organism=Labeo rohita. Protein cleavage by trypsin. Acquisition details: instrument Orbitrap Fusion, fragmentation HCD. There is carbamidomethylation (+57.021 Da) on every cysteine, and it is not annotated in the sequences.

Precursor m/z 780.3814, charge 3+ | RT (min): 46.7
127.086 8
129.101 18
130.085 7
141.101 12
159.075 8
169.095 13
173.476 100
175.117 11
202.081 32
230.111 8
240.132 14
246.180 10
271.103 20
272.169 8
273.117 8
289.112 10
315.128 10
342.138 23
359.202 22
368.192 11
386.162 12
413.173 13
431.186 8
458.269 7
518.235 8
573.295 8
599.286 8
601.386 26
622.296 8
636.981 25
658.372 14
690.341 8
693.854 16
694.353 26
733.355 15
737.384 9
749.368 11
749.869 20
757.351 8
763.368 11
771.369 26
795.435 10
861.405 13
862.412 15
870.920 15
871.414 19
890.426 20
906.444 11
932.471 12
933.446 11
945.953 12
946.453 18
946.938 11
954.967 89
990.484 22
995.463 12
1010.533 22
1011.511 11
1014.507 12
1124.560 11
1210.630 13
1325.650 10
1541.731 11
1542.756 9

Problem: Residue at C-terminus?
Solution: Arginine (R)

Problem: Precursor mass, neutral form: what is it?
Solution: 2338.122 Da, where the mass equals 3 times (m/z − 1.00728).

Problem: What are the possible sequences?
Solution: SNSAAPAAQTDDSINTHSLVSPR
Estimated confidence: near certain, 99%
Not ruled out: none

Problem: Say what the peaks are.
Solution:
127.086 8 n/a
129.101 18 n/a
130.085 7 n/a
141.101 12 internal AP-CO
159.075 8 internal SA
169.095 13 internal AP
173.476 100 n/a
175.117 11 y_1
202.081 32 b_2
230.111 8 internal QT
240.132 14 internal AAP
246.180 10 n/a
271.103 20 b_3-H2O
272.169 8 y_2
273.117 8 internal NSA
289.112 10 b_3
315.128 10 n/a
342.138 23 b_4-H2O
359.202 22 y_3
368.192 11 internal PAAQ
386.162 12 n/a
413.173 13 b_5-H2O
431.186 8 b_5
458.269 7 y_4
518.235 8 n/a
573.295 8 n/a
599.286 8 n/a
601.386 26 n/a
622.296 8 n/a
636.981 25 n/a
658.372 14 y_6
690.341 8 n/a
693.854 16 n/a
694.353 26 n/a
733.355 15 n/a
737.384 9 n/a
749.368 11 n/a
749.869 20 n/a
757.351 8 n/a
763.368 11 n/a
771.369 26 y_14++
795.435 10 y_7
861.405 13 n/a
862.412 15 y_16-NH3++
870.920 15 y_16++
871.414 19 y_16++ M+1
890.426 20 n/a
906.444 11 y_17++
932.471 12 n/a
933.446 11 n/a
945.953 12 y_18-H2O++
946.453 18 y_18-NH3++
946.938 11 n/a
954.967 89 y_18++
990.484 22 y_19++
995.463 12 n/a
1010.533 22 y_9
1011.511 11 n/a
1014.507 12 n/a
1124.560 11 n/a
1210.630 13 y_11
1325.650 10 y_12
1541.731 11 y_14
1542.756 9 n/a

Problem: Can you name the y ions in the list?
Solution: y1, y2, y3, y4, y6, y7, y9, y11, y12, y14, y16, y17, y18 and y19.

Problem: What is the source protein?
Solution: Fermitin family-like protein (ROHU_005573, A0A498N227), residues 462 to 484; number of other genes with the same peptide: 1.

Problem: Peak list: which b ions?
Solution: b2, b3 and b5.